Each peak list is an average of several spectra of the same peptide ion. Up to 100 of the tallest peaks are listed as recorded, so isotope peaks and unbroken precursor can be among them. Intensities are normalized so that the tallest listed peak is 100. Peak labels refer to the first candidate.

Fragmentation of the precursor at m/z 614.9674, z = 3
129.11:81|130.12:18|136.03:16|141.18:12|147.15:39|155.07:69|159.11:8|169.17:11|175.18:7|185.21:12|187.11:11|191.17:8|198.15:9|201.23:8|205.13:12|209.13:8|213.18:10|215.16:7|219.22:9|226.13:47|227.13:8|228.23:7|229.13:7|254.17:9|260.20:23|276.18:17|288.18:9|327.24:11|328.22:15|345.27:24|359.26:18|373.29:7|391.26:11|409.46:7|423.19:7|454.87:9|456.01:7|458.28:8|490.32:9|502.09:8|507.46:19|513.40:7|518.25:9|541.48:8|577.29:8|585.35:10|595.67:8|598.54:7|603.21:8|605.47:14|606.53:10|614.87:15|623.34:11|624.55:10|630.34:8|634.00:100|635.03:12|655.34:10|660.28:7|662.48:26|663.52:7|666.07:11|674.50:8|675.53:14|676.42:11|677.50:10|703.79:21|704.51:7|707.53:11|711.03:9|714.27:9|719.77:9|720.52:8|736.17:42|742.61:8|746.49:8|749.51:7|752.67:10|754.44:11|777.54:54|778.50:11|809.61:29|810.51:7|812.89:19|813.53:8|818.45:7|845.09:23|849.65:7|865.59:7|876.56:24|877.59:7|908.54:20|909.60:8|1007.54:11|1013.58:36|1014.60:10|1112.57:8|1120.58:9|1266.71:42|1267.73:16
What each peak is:
* 147.15 = y1 +K
* 260.20 = y2 +L
* 359.26 = y3 +V
* 605.47 = y5 +MD
* 662.48 = y6 +G
* 777.54 = y7 +D
* 876.56 = y8 +V
* 1013.58 = y9 +H
* 507.46 = y9^2
* 1112.57 = y10 +V
* 585.35 = y11^2 +G
* 1266.71 = y12 +P
* 634.00 = y12^2
* 707.53 = y13^2 +M(+15.99)
* 736.17 = y14^2 +G
* 809.61 = y15^2 +F
* 845.09 = y16^2 +A
* 155.07 = b2 +GP
* 226.13 = b3 +A
* 373.29 = b4 +F
* 577.29 = b6 +GM(+15.99)
* 129.11 = y1-H2O
* 198.15 = a3
* 345.27 = a4
* 663.52 = y6 M+1
* 778.50 = y7 M+1
* 877.59 = y8 M+1
* 1014.60 = y9 M+1
* 1267.73 = y12 M+1
Putative peptide: GPAFGM(+15.99)PGVHVDGMDVLK
Certainty: firm
Formula: C81H127N21O24S2; Monoisotopic mass: 1841.8804 Da; Intensity explained: 54%; Bond coverage: 15 of 17

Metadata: The sample derives from Zea mays. Fragment ions were generated by HCD. MS2 resolution: low (0.5 m/z tolerance).